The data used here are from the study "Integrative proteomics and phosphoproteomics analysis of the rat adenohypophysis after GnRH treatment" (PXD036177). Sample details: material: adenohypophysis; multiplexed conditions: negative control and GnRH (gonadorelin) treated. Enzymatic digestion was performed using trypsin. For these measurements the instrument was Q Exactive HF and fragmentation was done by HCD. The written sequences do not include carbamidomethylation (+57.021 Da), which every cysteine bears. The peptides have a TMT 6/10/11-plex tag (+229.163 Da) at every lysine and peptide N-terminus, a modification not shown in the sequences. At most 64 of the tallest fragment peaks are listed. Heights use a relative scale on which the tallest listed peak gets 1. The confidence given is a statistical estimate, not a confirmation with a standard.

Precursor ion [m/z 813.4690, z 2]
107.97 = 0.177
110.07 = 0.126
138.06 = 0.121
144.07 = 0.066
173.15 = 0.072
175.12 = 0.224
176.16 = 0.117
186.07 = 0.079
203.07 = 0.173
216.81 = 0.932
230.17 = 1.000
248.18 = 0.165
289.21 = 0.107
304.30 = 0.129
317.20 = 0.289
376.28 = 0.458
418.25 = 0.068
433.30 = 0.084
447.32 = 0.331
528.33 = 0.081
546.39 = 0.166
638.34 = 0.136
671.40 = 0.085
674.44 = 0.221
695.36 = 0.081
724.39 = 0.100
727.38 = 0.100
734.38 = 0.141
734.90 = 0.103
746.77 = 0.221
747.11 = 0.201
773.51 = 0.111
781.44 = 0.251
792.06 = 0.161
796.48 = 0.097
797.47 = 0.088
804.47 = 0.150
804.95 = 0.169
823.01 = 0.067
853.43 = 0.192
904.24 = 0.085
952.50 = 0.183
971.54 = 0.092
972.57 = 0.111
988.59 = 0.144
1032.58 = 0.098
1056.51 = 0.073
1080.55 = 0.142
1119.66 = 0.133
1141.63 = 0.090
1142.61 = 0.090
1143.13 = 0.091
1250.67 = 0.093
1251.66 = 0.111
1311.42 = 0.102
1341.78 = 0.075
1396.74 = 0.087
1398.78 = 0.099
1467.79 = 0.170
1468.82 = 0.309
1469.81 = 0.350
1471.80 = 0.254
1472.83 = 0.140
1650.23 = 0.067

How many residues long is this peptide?
The peptide has 12 residues.

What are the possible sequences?
STGYGSAVQVAK [99%]

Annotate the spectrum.
y1 = 376.28 | y2 = 447.32 | y3 = 546.39 | y4 = 674.44 | y5 = 773.51 | y8 = 988.59 | b1 = 317.20 | b2 = 418.25 | b4 = 638.34 | b5 = 695.36 | b7 = 853.43 | b8 = 952.50 | b9 = 1080.55 | b11 = 1250.67 | a1 = 289.21 | precursor-18^2+ = 804.47 | precursor-17^2+ = 804.95 | whole tag = 230.17 | b11 isotope = 1251.66

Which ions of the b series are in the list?
b1, b2, b4, b5, b7, b8, b9 and b11.

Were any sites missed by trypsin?
Count: 0.